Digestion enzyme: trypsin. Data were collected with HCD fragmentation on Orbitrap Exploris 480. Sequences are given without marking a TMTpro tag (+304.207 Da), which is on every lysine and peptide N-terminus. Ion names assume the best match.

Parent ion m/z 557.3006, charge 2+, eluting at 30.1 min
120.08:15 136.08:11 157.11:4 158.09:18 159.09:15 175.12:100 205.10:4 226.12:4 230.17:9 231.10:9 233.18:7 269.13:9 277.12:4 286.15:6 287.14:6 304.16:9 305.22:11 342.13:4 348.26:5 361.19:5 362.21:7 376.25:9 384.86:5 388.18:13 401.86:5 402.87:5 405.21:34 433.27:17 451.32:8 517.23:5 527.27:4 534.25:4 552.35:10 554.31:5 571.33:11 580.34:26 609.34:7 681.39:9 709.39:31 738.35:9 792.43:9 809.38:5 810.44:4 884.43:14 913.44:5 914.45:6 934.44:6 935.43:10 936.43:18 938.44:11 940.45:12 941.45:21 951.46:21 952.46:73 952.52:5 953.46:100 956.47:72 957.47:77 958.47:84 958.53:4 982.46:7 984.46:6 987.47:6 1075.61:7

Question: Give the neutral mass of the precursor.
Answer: 1112.587 Da, obtained as 2 × (m/z − 1.00728).

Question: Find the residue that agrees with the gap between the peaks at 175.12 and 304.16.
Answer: The separation is 129.04, consistent with glutamate (E) at residue mass 129.04.

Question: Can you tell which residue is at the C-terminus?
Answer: Residue: arginine (R).

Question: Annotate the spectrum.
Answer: y1 = 175.12 | y2 = 304.16 | y3 = 405.21 | y4 = 534.25 | y6 = 738.35 | b1 = 376.25 | b2 = 433.27 | b3 = 580.34 | b4 = 709.39 | b5 = 810.44 | y1-18 = 157.11 | y1-17 = 158.09 | y2-18 = 286.15 | y2-17 = 287.14 | y3-17 = 388.18 | y4-17 = 517.23 | b5-18 = 792.43 | a1 = 348.26 | a3 = 552.35 | a4 = 681.39 | imm F = 120.08 | whole tag = 305.22

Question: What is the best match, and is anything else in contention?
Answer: AGFETER
Chance of being right: 99%
Could also be: none found

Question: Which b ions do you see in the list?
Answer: b1, b2, b3, b4 and b5.

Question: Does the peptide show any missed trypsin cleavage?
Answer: Zero.